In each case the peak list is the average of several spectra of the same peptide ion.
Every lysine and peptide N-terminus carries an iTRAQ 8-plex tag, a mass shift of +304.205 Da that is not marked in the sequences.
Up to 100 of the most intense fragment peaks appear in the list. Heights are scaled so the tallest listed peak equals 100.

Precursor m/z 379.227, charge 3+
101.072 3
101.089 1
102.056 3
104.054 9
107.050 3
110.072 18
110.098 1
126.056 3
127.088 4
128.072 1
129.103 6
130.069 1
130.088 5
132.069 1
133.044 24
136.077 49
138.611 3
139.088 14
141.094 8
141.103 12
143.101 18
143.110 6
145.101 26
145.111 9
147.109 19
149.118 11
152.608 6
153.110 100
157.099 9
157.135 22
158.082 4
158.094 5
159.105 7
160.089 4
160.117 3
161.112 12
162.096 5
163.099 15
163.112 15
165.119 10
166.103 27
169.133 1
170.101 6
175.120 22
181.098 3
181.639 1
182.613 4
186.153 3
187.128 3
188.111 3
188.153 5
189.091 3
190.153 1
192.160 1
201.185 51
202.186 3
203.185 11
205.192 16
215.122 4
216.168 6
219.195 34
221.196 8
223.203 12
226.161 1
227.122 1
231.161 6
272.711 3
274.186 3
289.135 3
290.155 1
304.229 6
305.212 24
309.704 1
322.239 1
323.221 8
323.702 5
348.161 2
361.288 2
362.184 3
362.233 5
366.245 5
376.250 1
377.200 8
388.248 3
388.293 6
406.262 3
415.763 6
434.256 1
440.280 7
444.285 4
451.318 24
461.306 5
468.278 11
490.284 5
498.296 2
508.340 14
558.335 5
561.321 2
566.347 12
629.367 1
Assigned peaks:
y_1	175.120
y_3	377.200
y_4	490.284
y_5	561.321
b_1^2	231.161
b_3^2	323.702
b_5^2	415.763
y_1-NH3	158.094
y_2-NH3	289.135
b_2-NH3	558.335
b_3-NH3	629.367
M immonium	104.054
cleaved tag	305.212
Candidate sequences:
1) RNALAMR (prob. 0.90)
Formula: C40[13C]7H86N17[15N]O12S
Matched intensity: 11%
Cleavages seen: 6 of 6
Source protein: Small ribosomal subunit protein uS7 (rpsG, P02359)
Order not shown by the fragments: none

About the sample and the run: In terms of species, the sample is from Escherichia coli. The data were collected using HCD fragmentation.